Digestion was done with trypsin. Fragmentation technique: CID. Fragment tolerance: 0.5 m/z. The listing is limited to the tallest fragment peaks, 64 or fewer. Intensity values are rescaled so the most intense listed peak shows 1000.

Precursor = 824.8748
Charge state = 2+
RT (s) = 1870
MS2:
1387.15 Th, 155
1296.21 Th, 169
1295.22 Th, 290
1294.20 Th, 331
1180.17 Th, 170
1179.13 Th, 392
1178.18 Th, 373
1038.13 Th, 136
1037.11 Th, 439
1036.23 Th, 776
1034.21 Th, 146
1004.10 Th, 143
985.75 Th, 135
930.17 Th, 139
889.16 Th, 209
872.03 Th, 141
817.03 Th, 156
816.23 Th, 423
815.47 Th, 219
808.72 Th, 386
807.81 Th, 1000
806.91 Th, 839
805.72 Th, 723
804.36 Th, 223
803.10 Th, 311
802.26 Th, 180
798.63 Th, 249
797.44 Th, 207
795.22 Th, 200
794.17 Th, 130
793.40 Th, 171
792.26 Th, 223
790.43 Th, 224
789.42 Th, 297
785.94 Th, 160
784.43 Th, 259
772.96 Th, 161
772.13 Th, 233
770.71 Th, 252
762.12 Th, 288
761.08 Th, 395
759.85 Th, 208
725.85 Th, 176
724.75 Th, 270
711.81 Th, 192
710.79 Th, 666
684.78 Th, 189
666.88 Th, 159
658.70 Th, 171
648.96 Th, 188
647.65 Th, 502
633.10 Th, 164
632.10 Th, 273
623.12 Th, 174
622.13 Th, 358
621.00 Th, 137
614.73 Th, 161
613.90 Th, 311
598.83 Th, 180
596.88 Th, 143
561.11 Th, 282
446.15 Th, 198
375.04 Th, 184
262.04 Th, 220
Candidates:
- SLDDTNNQEADAISR | very strong, 99%
Modifications: none
Chemical formula: C64H105N21O30
Calculated mass: 1647.7336 Da
Explained intensity: 12%
Cleavages seen: 8 of 14
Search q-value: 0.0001
Residues the ladder does not order: S1-L2, D3-N7, S14-R15
Ion assignments:
y2	262.04
y3	375.04
y4	446.15
y5	561.11
y6	632.10
y7	761.08
y8	889.16
y13++	724.75